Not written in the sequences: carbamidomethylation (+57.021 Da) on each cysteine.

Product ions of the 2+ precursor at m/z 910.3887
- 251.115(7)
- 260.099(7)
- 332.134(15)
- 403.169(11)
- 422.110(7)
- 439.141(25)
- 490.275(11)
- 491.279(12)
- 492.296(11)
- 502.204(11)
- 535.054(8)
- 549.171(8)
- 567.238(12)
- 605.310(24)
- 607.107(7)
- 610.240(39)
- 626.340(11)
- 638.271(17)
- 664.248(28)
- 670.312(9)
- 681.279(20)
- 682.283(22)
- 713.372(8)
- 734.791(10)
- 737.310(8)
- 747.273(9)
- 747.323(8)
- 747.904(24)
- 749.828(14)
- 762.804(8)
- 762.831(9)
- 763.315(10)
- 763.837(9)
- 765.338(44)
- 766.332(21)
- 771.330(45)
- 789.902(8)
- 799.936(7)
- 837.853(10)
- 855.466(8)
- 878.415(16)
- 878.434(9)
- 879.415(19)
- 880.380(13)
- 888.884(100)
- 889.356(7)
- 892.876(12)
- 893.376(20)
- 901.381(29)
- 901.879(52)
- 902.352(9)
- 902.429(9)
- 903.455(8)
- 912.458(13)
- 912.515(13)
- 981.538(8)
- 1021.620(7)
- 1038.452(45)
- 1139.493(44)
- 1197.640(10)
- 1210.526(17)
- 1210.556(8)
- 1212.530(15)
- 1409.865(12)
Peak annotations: parent-NH3++ = 901.879; y_8+ = 1038.452; y_12++ = 771.330; y_9+ = 1139.493; y_6+ = 765.338; b_4+ = 610.240; parent-H2O++ = 901.381; b_5-NH3+ = 664.248; b_3+ = 439.141; y_5+ = 605.310; b_5+ = 681.279; internal CK[Carbamyl]A = 403.169; y_4+ = 490.275; y_7+ = 878.434; y_12-NH3++ = 762.831; y_10+ = 1210.556; internal CLCD = 549.171; y_6-H2O+ = 747.323; a_2+ = 251.115
Sequence: MFCK[Carbamyl]ATCLCDTEIK (0.90)
Modified residues: carbamylation on K4 | Elemental formula: C74H122N20O25S4 | Matched intensity: 43% | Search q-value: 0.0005 | Measured neutral mass: 1818.763 Da

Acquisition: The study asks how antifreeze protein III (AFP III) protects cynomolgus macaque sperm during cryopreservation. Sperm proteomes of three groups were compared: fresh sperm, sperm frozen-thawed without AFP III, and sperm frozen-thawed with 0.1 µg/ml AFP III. Conditions of this sample: organism: Macaca fascicularis; material: sperm. Digested with trypsin. Analysis was carried out on timsTOF Pro.